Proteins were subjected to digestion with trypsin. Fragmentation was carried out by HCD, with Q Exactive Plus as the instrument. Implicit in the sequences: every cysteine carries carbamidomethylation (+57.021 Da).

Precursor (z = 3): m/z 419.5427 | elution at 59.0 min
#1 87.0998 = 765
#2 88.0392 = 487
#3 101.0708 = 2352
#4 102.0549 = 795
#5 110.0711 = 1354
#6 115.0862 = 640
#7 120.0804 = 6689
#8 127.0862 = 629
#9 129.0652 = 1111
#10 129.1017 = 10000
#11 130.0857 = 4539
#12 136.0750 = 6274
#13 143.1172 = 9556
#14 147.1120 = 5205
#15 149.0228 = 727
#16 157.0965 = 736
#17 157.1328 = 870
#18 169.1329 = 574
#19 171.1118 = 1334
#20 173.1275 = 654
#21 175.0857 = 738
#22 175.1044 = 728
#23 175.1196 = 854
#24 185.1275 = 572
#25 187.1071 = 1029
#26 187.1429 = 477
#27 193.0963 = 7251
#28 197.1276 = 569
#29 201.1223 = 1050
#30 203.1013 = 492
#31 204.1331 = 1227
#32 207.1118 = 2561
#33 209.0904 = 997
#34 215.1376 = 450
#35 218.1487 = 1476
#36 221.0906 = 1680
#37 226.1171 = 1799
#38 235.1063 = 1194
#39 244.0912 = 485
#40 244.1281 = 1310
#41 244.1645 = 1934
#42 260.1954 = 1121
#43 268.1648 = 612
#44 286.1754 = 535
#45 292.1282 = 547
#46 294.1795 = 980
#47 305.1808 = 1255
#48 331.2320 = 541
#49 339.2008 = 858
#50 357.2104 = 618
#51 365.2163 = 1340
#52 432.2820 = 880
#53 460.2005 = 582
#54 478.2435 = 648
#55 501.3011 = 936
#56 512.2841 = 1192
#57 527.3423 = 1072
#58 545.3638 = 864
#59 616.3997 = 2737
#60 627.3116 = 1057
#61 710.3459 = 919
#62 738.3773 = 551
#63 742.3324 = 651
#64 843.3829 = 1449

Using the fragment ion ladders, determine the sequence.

The precursor has m/z 419.5427 and charge 3+, which gives a neutral mass of 1255.606 Da.

Starting from water plus a proton (19.018), the y series reads from the C-terminus:
y1 147.1120: +128.0942 = K
y2 218.1487: +71.0367 = A
y3 365.2163: +147.0676 = F
y4 512.2841: +147.0678 = F
y5 627.3116: +115.0275 = D
y6 742.3324: +115.0208 = D
y7 843.3829: +101.0505 = T
Difference between MH+ and the last y ion: 413.23 = a gap of unknown composition

Partial sequence: <413.23>TDDFFAK.

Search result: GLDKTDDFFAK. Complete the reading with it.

The gap of 413.23 is GLDK, calculated 413.227.
The whole peptide comes to 1255.608 Da, against 1255.606 measured.

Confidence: firm, 99%
Peak assignments: 129.1017: y1-H2O | 143.1172: a2 | 120.0804: immonium F | 147.1120: y1 | 130.0857: y1-NH3 | 218.1487: y2 | 843.3829: y7 | 365.2163: y3 | 171.1118: b2 | 512.2841: y4 | 627.3116: y5 | 201.1223: y2-NH3 | 742.3324: y6 | 357.2104: internal LDK | 460.2005: internal DKTD | 88.0392: immonium D